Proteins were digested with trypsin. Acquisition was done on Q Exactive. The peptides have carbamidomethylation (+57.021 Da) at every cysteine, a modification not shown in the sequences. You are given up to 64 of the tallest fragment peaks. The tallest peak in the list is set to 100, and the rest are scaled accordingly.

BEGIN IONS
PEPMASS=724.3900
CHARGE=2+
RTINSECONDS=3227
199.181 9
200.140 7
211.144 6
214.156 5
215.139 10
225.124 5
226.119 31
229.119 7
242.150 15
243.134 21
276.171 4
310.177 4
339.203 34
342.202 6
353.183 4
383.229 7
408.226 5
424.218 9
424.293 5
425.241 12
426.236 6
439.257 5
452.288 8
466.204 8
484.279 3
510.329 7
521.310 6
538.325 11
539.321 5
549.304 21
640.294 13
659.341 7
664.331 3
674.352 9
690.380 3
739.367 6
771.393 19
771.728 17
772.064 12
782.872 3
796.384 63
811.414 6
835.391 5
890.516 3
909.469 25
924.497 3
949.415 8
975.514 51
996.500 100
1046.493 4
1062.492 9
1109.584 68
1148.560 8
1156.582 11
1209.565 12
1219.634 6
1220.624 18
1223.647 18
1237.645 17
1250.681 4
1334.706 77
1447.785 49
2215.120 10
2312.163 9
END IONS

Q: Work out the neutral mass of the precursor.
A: First m/z − 1.00728, then × 2: 1446.765 Da.

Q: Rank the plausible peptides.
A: LPQISIGVTDNYK
Confidence in the match: 0.90

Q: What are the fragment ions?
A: 211.144 (b2), 214.156 (internal QI-28), 226.119 (internal PQ), 242.150 (internal QI), 310.177 (y2), 339.203 (b3), 424.218 (y3), 424.293 (a4), 426.236 (internal PQIS), 452.288 (b4), 521.310 (b5-18), 539.321 (b5), 640.294 (y5), 659.341 (y12-17^2+), 739.367 (y6), 796.384 (y7), 909.469 (y8), 996.500 (y9), 1109.584 (y10), 1219.634 (y11-18), 1220.624 (y11-17), 1237.645 (y11), 1334.706 (y12), 1447.785 (parent)